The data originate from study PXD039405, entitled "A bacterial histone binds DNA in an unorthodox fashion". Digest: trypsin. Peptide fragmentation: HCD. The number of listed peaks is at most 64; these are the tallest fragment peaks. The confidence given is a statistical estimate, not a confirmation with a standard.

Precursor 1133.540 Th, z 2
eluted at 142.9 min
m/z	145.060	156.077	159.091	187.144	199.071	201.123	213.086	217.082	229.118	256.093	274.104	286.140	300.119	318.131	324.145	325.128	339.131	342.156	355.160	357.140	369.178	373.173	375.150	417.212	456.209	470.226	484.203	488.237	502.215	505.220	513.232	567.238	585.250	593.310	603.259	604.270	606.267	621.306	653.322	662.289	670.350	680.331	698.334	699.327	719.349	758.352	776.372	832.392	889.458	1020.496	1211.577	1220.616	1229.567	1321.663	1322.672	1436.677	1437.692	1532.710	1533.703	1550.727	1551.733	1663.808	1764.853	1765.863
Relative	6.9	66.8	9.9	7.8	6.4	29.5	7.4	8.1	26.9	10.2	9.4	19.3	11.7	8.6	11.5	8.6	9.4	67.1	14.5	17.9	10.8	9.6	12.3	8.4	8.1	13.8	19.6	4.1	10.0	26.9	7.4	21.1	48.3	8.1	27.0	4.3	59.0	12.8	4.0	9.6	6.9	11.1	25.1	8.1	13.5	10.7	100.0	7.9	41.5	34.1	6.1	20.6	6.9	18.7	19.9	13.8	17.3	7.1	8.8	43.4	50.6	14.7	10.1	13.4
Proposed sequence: DLGSETINDTSLMIGITYWH - 90%; alternatively DLGSETINDTSLMIGLTYWH - 10%
Modified residues: none | Calculated mass: 2265.0623 Da | Backbone bonds with an ion: 17 of 19 | Observed mass: 2265.065 Da
Matched peaks for the first candidate: internal GS 145.06, y_1 156.08, Imm-W 159.09, internal SE-18 199.07, a_2 201.12, internal SE 217.08, b_2 229.12, internal GSE-18 256.09, internal GSE 274.10, b_3 286.14, internal SET-18 300.12, internal SET 318.13, y_2-18 324.15, y_2 342.16, b_4-18 355.16, b_4 373.17, internal GSET 375.15, b_5-18 484.20, b_5 502.22, y_3 505.22, b_6-18 585.25, b_6 603.26, y_4 606.27, b_7-18 698.33, y_5 719.35, y_6-18 758.35, y_6 776.37, y_7 889.46, y_8 1020.50, y_10 1220.62, b_12-17 1229.57, y_11 1321.66, y_11 13C 1322.67, y_12 1436.68, y_12 13C 1437.69, y_13-18 1532.71, y_13-17 1533.70, y_13 1550.73, y_13 13C 1551.73, y_14 1663.81, y_15 1764.85, y_15 13C 1765.86